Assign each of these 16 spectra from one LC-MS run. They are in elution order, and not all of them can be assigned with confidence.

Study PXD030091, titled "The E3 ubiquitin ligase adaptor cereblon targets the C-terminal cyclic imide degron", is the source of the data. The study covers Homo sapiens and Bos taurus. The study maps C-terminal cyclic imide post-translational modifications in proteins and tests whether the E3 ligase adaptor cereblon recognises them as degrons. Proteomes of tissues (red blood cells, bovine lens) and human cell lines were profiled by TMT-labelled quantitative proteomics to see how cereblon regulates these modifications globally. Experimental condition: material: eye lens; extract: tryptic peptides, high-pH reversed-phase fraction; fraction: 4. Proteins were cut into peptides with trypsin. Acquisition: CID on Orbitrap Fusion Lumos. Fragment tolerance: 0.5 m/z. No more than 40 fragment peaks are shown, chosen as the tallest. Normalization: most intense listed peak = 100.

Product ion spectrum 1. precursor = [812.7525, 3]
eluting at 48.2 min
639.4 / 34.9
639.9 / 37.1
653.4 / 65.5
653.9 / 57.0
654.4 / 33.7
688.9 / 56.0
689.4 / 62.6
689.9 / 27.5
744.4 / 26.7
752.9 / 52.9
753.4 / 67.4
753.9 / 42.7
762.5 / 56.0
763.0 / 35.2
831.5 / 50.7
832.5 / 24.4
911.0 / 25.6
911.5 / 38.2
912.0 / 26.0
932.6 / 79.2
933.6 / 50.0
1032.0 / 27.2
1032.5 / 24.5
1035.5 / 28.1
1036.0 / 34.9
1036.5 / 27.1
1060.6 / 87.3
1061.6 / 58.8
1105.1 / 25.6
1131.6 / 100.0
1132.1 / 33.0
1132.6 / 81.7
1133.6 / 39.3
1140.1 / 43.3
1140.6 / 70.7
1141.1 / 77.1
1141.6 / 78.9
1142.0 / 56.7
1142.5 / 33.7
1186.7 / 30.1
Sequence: [TMT6plex]-HWREWGSHAQTSQIQSIR
Confidence: probable
Peak assignments: 653.4 [b8++], 688.9 [b9++], 744.4 [y6], 752.9 [b10++], 831.5 [y7], 832.5 [y7 iso1], 911.0 [b13++], 932.6 [y8], 933.6 [y8 iso1], 1032.0 [b15++], 1035.5 [y17++], 1060.6 [y9], 1061.6 [y9 iso1], 1131.6 [y10 or b17++]

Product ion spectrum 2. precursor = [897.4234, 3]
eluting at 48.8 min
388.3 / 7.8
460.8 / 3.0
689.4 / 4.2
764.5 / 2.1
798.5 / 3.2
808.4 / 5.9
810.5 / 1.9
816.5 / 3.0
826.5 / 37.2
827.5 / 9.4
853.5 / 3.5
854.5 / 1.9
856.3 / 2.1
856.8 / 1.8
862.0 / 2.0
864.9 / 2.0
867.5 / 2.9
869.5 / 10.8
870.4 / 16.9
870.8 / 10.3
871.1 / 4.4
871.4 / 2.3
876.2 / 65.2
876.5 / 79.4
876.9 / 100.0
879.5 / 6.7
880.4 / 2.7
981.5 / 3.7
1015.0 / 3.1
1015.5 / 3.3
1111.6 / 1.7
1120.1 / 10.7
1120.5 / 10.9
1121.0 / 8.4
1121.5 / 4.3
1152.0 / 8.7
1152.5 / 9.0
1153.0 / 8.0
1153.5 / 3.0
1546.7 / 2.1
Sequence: [TMT6plex]-RM[Oxidation]EFTSSC[Carbamidomethyl]PNVSERNFDNVR
Confidence: probable
Peak assignments: 388.3 [y3], 460.8 [y7++], 764.5 [y6], 876.9 [b13-H2O++], 1015.0 [y17++], 1152.5 [b17++]

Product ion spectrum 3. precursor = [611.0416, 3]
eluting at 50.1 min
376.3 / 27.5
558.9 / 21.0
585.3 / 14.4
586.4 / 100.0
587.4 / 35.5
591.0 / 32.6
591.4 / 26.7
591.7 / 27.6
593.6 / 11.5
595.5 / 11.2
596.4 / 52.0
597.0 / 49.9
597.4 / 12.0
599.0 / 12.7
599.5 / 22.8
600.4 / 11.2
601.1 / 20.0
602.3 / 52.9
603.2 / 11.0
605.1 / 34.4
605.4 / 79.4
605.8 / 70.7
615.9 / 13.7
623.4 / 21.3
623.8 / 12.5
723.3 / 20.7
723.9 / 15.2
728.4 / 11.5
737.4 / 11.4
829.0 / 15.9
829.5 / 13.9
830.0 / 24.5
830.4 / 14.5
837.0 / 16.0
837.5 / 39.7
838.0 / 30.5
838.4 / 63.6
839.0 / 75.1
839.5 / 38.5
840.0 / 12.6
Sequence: [TMT6plex]-RTDSLSSLRPIK[TMT6plex]
Confidence: probable
Peak assignments: 376.3 [y1], 585.3 [b3-NH3], 586.4 [y3], 587.4 [y3 iso1], 602.3 [b3], 603.2 [b3 iso1], 605.4 [precursor-H2O+++], 615.9 [y9++], 623.4 [b9++], 723.3 [y11++], 728.4 [b11++], 837.5 [y5-H2O]

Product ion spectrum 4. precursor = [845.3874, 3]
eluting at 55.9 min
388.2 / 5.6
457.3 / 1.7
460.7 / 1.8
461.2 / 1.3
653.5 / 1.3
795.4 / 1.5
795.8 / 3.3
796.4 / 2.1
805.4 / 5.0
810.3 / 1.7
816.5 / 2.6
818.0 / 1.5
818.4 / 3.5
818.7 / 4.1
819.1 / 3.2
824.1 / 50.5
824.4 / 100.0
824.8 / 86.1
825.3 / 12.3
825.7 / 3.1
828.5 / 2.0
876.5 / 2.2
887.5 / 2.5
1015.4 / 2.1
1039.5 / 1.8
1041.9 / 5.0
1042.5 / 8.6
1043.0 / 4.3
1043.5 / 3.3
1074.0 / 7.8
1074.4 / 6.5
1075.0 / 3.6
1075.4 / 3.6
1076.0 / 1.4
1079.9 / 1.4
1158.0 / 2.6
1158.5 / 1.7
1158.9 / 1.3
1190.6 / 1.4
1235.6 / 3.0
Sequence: [TMT6plex]-M[Oxidation]EFTSSC[Carbamidomethyl]PNVSERNFDNVR
Confidence: probable
Peak assignments: 388.2 [y3], 1074.0 [b16++], 1235.6 [y10]

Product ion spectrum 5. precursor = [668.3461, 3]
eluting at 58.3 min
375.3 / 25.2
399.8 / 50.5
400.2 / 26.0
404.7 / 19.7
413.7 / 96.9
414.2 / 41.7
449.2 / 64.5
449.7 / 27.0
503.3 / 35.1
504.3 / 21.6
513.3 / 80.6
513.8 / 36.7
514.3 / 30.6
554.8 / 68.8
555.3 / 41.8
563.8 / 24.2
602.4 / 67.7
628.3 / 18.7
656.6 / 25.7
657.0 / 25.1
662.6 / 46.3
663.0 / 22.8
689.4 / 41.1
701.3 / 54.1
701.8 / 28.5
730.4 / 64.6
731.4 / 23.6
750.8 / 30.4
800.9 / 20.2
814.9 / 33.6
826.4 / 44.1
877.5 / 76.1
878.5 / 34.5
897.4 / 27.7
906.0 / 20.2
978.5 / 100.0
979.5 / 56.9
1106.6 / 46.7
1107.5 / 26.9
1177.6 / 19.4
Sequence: [TMT6plex]-EWGSHAQTFQVQSIR
Confidence: confident
Peak assignments: 375.3 [y3], 413.7 [b5++], 449.2 [b6++], 503.3 [y4], 513.3 [b7++], 563.8 [b8++], 602.4 [y5], 628.3 [b9-H2O++], 662.6 [precursor-H2O+++], 689.4 [b4], 701.3 [y12++ or b10++], 730.4 [y6], 731.4 [y6 iso1], 750.8 [b11++], 814.9 [b12++], 826.4 [b5], 877.5 [y7], 878.5 [y7 iso1], 897.4 [b6], 906.0 [b14-H2O++], 978.5 [y8], 979.5 [y8 iso1], 1106.6 [y9], 1107.5 [y9 iso1], 1177.6 [y10]

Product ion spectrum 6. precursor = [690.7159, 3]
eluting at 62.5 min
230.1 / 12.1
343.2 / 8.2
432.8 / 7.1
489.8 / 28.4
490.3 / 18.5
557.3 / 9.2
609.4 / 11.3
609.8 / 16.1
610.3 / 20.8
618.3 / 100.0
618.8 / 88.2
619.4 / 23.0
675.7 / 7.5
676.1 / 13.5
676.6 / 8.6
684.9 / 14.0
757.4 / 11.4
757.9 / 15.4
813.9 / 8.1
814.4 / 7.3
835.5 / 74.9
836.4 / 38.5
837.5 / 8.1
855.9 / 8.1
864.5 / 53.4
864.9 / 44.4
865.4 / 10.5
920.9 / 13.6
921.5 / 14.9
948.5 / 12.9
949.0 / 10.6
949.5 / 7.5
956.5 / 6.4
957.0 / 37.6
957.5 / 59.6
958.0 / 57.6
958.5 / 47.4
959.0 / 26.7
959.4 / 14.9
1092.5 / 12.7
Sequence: [TMT6plex]-ITIYDQENFQGK[TMT6plex]R
Confidence: confident
Peak assignments: 343.2 [b1], 432.8 [y5++], 489.8 [y6++], 557.3 [b3], 609.4 [y8-H2O++], 618.3 [y8++], 676.1 [y9++], 684.9 [precursor-H2O+++], 757.4 [y10++], 813.9 [y11++], 835.5 [b5], 836.4 [b5 iso1], 864.9 [y12++], 948.5 [b12++], 1092.5 [b7]

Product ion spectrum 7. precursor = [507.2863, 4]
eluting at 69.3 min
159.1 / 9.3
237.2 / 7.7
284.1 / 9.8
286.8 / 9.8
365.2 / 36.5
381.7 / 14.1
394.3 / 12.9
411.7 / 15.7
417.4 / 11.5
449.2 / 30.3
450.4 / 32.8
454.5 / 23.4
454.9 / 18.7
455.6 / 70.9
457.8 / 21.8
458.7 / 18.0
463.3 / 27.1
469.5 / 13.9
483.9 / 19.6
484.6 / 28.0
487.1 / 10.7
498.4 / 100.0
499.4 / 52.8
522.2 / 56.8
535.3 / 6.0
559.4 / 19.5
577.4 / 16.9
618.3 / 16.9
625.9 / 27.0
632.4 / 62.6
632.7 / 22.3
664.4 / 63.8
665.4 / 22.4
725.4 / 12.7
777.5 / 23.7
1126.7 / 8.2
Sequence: [TMT6plex]-YAAELHLVHWNSK[TMT6plex]
Confidence: confident
Peak assignments: 159.1 [imm W], 365.2 [a1], 417.4 [y8+++], 457.8 [b6++], 463.3 [y2], 498.4 [y10+++], 535.3 [b3], 559.4 [y3-H2O], 577.4 [y3], 625.9 [y8++], 632.4 [b9++], 664.4 [b4], 665.4 [b4 iso1], 725.4 [b10++], 777.5 [b5], 1126.7 [b8]

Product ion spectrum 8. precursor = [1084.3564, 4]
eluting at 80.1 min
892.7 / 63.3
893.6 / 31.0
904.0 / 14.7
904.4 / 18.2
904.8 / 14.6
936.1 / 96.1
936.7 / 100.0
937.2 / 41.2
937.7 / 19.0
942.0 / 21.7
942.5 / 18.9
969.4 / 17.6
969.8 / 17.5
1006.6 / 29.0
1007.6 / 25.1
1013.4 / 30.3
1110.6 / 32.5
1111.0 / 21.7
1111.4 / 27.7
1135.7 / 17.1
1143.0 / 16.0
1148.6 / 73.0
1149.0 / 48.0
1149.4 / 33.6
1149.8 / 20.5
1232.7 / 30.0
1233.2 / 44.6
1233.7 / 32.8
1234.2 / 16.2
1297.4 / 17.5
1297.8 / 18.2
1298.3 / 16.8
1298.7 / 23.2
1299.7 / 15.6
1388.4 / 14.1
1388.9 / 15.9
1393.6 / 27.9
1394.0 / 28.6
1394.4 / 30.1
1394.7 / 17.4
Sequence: [TMT6plex]-TDSLSSLRPIK[TMT6plex]VDSQEHK[TMT6plex]ITLYENPNFTGK[TMT6plex]
Confidence: probable
Peak assignments: 892.7 [y6], 893.6 [y6 iso1], 936.1 [b13++], 1006.6 [y7], 1110.6 [b23+++], 1135.7 [y8], 1148.6 [b24+++], 1232.7 [y17++], 1297.4 [y28+++], 1298.7 [y9]

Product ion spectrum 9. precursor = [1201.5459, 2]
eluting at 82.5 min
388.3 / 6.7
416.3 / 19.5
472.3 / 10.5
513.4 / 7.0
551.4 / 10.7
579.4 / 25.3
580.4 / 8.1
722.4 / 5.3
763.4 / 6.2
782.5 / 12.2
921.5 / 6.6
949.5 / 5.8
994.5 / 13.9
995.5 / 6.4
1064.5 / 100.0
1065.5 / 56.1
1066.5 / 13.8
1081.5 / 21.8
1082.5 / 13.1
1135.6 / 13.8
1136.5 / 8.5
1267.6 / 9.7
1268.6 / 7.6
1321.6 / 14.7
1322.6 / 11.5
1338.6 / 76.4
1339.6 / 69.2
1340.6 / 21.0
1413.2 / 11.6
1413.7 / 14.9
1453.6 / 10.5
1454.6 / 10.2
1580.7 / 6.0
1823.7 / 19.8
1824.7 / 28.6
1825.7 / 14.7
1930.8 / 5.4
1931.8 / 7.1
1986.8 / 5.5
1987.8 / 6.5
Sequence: [TMT6plex]-GEYPSWDAWSGNTSYPAER
Confidence: confident
Peak assignments: 388.3 [a2], 416.3 [b2], 472.3 [y4], 551.4 [a3], 579.4 [b3], 580.4 [b3 iso1], 722.4 [y6], 763.4 [b5], 921.5 [a6], 949.5 [b6], 994.5 [y9], 995.5 [y9 iso1], 1064.5 [b7], 1065.5 [b7 iso1], 1081.5 [y10], 1082.5 [y10 iso1], 1135.6 [b8], 1136.5 [b8 iso1], 1267.6 [y11], 1268.6 [y11 iso1], 1321.6 [b9], 1322.6 [b9 iso1], 1338.6 [y12], 1339.6 [y12 iso1], 1453.6 [y13], 1454.6 [y13 iso1], 1823.7 [y16], 1930.8 [b15], 1931.8 [b15 iso1], 1986.8 [y17], 1987.8 [y17 iso1]

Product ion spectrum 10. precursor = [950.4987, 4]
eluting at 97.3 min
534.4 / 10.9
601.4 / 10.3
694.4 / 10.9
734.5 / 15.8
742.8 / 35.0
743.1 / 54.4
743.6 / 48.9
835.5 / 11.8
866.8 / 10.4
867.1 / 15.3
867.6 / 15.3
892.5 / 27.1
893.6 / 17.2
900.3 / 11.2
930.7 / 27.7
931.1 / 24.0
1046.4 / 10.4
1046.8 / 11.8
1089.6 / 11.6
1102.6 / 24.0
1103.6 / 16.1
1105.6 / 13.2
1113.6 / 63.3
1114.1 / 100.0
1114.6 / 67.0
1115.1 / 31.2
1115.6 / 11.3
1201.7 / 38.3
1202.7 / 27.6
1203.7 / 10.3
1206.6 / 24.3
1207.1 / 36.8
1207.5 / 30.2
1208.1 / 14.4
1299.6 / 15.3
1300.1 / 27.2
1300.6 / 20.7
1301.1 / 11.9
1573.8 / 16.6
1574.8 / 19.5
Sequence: [TMT6plex]-VNYQTGPIVWGEPGTNGQHAFYQLIHQGTK[TMT6plex]
Confidence: probable
Peak assignments: 534.4 [y3], 601.4 [b9++], 694.4 [b10++], 734.5 [b4], 743.1 [y18+++], 835.5 [b5], 867.1 [y21+++], 892.5 [b6], 893.6 [b6 iso1], 1046.8 [b26+++], 1089.6 [b27+++], 1102.6 [b8], 1103.6 [b8 iso1], 1113.6 [y18++], 1201.7 [b9], 1202.7 [b9 iso1], 1207.1 [y20++], 1300.1 [y21++], 1573.8 [b12], 1574.8 [b12 iso1]

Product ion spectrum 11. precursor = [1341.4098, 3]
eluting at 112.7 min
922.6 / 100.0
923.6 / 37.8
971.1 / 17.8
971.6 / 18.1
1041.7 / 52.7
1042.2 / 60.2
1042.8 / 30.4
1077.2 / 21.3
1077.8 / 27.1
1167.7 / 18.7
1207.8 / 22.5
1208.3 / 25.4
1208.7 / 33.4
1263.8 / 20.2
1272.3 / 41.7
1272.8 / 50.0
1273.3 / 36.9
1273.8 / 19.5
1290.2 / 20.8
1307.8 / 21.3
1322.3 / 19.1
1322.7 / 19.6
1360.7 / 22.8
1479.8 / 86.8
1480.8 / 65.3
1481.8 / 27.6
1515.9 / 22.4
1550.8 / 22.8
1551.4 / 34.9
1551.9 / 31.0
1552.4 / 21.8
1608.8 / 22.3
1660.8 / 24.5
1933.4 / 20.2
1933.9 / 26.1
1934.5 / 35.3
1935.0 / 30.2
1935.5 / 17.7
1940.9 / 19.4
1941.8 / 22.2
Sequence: [TMT6plex]-YGK[TMT6plex]DATNVGDEGGFAPNILENK[TMT6plex]EALELLK[TMT6plex]
Confidence: probable
Peak assignments: 922.6 [b4], 923.6 [b4 iso1], 971.1 [b15++], 1041.7 [y14++], 1207.8 [y18++], 1208.7 [b7], 1272.3 [y19++], 1307.8 [b8], 1479.8 [b10], 1480.8 [b10 iso1], 1515.9 [y9], 1550.8 [y25++], 1608.8 [b11], 1940.9 [b15], 1941.8 [b15 iso1]

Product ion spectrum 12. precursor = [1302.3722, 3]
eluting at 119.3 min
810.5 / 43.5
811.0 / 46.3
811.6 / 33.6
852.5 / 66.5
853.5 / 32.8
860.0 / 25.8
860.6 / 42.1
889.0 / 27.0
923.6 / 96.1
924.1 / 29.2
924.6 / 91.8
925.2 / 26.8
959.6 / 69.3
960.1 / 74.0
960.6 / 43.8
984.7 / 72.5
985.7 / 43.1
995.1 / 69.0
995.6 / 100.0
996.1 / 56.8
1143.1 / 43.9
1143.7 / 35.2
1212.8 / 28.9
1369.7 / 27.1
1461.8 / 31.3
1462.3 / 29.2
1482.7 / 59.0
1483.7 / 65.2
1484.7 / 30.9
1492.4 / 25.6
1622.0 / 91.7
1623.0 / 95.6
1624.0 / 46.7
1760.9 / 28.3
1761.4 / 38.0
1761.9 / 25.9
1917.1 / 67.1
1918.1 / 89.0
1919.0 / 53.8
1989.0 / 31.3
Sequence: [TMT6plex]-MGYAAEAPYDAIHVGAAAPVVPQALIDQLK[TMT6plex]PGGR
Confidence: probable
Peak assignments: 810.5 [b13++], 852.5 [b6], 853.5 [b6 iso1], 860.0 [b14++], 923.6 [b7], 924.1 [b16++], 959.6 [b17++], 984.7 [y7], 985.7 [y7 iso1], 1143.7 [y21++], 1369.7 [b11], 1482.7 [b12], 1483.7 [b12 iso1], 1622.0 [y13], 1623.0 [y13 iso1], 1760.9 [b30++], 1918.1 [b17], 1919.0 [b17 iso1], 1989.0 [b18]

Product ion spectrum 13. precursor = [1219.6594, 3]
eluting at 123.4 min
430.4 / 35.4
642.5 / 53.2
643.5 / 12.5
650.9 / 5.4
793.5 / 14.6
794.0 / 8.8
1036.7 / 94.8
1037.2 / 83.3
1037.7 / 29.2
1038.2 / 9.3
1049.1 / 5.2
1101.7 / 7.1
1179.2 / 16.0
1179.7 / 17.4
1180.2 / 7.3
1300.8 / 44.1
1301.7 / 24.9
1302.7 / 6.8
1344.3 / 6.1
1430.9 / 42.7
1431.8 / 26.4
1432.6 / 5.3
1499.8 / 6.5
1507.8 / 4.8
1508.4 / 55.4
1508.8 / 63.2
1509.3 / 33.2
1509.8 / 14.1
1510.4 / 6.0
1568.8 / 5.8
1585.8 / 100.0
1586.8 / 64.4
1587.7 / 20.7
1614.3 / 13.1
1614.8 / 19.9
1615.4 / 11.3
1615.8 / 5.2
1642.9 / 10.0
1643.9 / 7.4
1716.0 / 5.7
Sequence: [TMT6plex]-NRPTSITWDGLDPGK[TMT6plex]LYTLVLTDPDAPSR
Confidence: possible
Peak assignments: 430.4 [y4], 642.5 [y6], 643.5 [y6 iso1], 650.9 [b9++], 793.5 [b12++], 1036.7 [y17++], 1049.1 [b15++], 1179.2 [y20++], 1300.8 [b9], 1301.7 [b9 iso1], 1430.9 [y13-NH3], 1431.8 [y13-NH3 iso1], 1508.4 [b23++], 1568.8 [b12-NH3], 1585.8 [b12], 1586.8 [b12 iso1], 1614.8 [b25++]

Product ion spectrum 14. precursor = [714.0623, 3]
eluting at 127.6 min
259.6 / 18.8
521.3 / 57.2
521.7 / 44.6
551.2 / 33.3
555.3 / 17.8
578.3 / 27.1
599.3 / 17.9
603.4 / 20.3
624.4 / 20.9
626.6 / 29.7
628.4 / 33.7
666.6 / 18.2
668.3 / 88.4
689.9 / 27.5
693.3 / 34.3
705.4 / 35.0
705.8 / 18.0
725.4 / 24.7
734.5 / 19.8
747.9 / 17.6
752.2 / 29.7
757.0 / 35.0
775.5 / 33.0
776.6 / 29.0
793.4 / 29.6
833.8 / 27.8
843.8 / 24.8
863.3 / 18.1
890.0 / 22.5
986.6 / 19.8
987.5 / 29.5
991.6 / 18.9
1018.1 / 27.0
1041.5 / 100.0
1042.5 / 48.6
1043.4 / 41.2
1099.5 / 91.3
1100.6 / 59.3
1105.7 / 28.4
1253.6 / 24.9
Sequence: [TMT6plex]-LGLDFPNLPYLIDGAHR
Confidence: probable
Peak assignments: 521.3 [y9++], 555.3 [y5], 599.3 [b9++], 628.4 [b4], 668.3 [y6], 747.9 [y13-H2O++], 757.0 [y13++], 775.5 [b5], 793.4 [b12++], 986.6 [b7], 1041.5 [y9], 1042.5 [y9 iso1], 1099.5 [b8], 1100.6 [b8 iso1]

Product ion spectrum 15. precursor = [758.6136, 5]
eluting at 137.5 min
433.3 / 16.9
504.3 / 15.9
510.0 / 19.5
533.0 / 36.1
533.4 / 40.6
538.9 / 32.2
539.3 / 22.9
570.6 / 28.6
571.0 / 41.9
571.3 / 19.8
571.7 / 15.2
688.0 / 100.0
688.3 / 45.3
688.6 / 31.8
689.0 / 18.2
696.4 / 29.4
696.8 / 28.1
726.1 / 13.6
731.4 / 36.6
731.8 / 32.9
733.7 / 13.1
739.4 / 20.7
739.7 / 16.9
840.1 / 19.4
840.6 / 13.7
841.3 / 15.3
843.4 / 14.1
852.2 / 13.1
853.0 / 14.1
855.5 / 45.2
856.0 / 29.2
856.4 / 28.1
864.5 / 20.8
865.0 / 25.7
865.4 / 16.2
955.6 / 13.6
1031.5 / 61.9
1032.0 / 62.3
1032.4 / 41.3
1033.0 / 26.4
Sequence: [TMT6plex]-IK[TMT6plex]VDEFVTHSLPFDQINEAFDLMHAGK[TMT6plex]
Confidence: probable
Peak assignments: 433.3 [y2], 504.3 [y3], 688.0 [y16+++], 696.4 [b8++ or b14+++], 731.4 [y11++], 739.4 [b15+++], 852.2 [y13++], 864.5 [b11++], 1032.0 [y16++]

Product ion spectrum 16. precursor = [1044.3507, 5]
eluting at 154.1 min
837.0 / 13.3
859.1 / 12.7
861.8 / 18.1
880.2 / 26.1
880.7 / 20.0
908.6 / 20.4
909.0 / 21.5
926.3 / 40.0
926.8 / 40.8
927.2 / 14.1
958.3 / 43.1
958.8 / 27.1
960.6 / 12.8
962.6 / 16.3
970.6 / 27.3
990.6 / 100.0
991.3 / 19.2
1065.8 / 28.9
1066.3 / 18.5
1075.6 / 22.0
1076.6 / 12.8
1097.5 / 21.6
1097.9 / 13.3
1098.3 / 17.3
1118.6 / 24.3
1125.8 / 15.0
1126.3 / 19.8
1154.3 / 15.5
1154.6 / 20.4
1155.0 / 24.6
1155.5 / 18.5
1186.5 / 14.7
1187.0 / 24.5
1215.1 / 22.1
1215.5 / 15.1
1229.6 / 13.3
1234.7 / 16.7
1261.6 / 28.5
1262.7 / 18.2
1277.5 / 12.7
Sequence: [TMT6plex]-K[TMT6plex]IEDLGAAMEEALILDNK[TMT6plex]YTEHSTVGLAQQWDQLDQLGMR
Confidence: possible
Peak assignments: 859.1 [b12++], 960.6 [y8], 1075.6 [y9], 1076.6 [y9 iso1], 1261.6 [y10], 1262.7 [y10 iso1]